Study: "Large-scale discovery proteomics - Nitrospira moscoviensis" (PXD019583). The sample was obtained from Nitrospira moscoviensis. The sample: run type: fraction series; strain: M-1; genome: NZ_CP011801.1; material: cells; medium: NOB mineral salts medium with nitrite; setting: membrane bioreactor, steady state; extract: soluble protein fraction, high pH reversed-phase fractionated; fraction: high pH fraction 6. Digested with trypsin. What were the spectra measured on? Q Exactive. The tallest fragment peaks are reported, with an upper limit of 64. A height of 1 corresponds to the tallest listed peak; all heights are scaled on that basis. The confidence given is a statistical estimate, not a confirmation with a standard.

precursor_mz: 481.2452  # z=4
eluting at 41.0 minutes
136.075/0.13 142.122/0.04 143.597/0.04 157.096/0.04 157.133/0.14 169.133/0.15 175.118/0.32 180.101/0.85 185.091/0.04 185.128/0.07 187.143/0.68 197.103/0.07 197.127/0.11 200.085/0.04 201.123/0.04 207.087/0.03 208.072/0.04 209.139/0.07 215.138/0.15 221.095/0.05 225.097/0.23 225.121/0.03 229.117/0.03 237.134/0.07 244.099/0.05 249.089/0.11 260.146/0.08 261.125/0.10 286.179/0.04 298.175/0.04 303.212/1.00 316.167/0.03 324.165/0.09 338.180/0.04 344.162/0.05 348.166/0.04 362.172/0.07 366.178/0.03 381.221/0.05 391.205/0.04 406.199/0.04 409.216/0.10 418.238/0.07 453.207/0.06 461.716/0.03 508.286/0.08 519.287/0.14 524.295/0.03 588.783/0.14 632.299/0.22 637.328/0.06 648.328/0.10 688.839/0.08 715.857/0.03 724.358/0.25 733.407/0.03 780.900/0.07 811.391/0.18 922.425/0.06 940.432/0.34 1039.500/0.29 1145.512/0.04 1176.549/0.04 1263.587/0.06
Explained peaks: [(175.118, "y1 +R"), (303.212, "y2 +K"), (418.238, "y3 +D"), (519.287, "y4 +T"), (260.146, "y4 2+"), (648.328, "y5 +E"), (811.391, "y6 +Y"), (406.199, "y6 2+"), (940.432, "y7 +E"), (1039.500, "y8 +V"), (1176.549, "y9 +H"), (588.783, "y9 2+"), (1263.587, "y10 +S"), (632.299, "y10 2+"), (688.839, "y11 2+ +I"), (724.358, "y12 2+ +A"), (780.900, "y13 2+ +I"), (261.125, "b2 +IM[+15.9949]"), (362.172, "b3 +T"), (143.597, "y2-NH3 2+"), (922.425, "y7-H2O"), (461.716, "y7-H2O 2+"), (197.127, "b2-CH4SO"), (298.175, "b3-CH4SO"), (344.162, "b3-H2O"), (157.133, "internal-IA-CO"), (185.128, "internal-IA"), (187.143, "internal-TI-CO"), (197.103, "internal-SH-CO"), (201.123, "internal-IS"), (207.087, "internal-SH-H2O"), (209.139, "internal-HV-CO"), (215.138, "internal-TI"), (221.095, "internal-M[+15.9949]T-CO"), (225.097, "internal-SH"), (229.117, "internal-VE"), (237.134, "internal-HV"), (249.089, "internal-M[+15.9949]T"), (324.165, "internal-SHV"), (338.180, "internal-ISH"), (348.166, "internal-HVE-H2O"), (366.178, "internal-HVE"), (409.216, "internal-AISH"), (453.207, "internal-SHVE"), (136.075, "Imm-Y")]
Top candidate: IM[+15.9949]TIAISHVEYETDKR (99%)
Modified residues: oxidation on M2
Molecular formula: C83H136N22O28S
Precursor error: -5.1 ppm
Explained intensity: 78%
Cleavages seen: 14 of 15
Species: Nitrospira moscoviensis
Measured neutral mass: 1920.952 Da
Order not fixed by the main ion series: I1-M2